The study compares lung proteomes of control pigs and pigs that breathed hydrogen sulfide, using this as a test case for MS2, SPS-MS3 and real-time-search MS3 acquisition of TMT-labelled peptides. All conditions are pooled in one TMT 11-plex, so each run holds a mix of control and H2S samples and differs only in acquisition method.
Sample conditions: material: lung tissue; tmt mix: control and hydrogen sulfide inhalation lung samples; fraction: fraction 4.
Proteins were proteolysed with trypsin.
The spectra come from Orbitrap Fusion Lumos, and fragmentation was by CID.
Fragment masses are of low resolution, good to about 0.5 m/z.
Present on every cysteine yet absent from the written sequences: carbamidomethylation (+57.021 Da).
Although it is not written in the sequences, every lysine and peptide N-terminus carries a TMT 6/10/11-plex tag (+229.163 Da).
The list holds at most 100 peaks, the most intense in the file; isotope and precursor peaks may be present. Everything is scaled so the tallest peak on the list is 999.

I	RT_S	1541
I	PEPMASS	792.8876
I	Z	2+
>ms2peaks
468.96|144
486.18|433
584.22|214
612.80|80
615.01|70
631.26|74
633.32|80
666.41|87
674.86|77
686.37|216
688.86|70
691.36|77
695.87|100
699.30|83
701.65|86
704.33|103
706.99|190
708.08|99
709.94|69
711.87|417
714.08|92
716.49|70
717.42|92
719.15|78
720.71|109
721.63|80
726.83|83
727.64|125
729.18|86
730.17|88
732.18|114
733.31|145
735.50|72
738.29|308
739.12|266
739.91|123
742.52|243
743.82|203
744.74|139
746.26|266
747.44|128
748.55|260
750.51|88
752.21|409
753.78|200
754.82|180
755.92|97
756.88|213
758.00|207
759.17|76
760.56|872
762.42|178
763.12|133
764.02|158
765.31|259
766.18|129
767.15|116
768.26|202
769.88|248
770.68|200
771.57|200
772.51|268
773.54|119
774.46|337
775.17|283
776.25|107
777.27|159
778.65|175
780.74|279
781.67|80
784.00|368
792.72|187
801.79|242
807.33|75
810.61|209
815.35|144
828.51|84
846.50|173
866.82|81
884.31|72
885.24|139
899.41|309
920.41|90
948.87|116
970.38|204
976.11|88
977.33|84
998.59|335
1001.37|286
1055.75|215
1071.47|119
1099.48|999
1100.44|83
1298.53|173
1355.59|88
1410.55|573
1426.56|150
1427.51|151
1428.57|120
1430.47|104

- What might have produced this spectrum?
  GPAEGEEAEPVDR
P(correct): 0.99

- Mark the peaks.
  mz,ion
1099.48,b9+
1410.55,b12+
486.18,y4+
752.21,b6-H2O+
784.00,precursor-H2O++
899.41,b7+
1001.37,y9+
686.37,y6+
584.22,b4+
970.38,b8+
1298.53,y12+
815.35,y7+
1100.44,b9+ iso1

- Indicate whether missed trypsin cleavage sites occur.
  Zero.